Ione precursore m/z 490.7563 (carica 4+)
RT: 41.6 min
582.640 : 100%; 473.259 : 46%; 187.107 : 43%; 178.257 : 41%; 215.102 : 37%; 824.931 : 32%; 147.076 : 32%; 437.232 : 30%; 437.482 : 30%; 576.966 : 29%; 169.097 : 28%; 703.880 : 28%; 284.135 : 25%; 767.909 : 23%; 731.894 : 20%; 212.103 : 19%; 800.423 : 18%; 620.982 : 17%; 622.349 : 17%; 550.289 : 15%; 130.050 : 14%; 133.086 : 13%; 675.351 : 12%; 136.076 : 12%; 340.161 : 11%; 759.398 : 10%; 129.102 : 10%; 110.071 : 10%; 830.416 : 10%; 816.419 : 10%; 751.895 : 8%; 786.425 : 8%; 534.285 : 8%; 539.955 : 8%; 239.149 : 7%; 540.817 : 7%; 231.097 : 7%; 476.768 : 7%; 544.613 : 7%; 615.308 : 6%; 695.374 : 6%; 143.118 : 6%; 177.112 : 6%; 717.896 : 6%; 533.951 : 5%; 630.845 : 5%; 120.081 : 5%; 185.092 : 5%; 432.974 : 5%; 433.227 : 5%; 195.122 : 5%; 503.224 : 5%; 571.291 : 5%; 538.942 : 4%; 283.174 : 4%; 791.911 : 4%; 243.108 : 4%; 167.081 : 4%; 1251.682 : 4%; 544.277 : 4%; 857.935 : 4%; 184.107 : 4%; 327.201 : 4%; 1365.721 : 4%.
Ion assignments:
147.08	y1 +Q
284.14	y2 +H
476.77	y8^2
540.82	y9^2 +K
622.35	y10^2 +Y
703.88	y11^2 +Y
767.91	y12^2 +Q
824.93	y13^2 +N
550.29	y13^3
582.64	y14^3 +P
437.23	y14^4
620.98	y15^3 +D
215.10	b2 +VD
130.05	y1-NH3
759.40	y12-NH3^2
816.42	y13-NH3^2
187.11	a2
184.11	internal PN-CO
212.10	internal PN
243.11	internal NQ
340.16	internal PNQ
503.22	internal PNQY
110.07	imm. H
136.08	imm. Y
437.48	y14^4 M+1
Proposed sequence: VDPNQYYKIRSQAIHQ
Assignment confidence: near certain, 99%
Other contenders: nothing close
Monoisotopic mass: 1958.9963 Da
Backbone bonds with an ion: 10 of 15
Protein's organism: Homo sapiens
Neutral mass: 1958.996 Da
Stretches of unproven order: I9-I14

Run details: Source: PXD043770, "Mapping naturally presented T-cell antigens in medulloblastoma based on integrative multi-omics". The sample under study is from Homo sapiens. The sample: material: brain tumor tissue; clinical group: medulloblastoma; extract: HLA class II immunoprecipitation (Tü39 and L243). Protease digestion: not performed. Spectra were acquired by HCD fragmentation; the instrument was Orbitrap Fusion Lumos.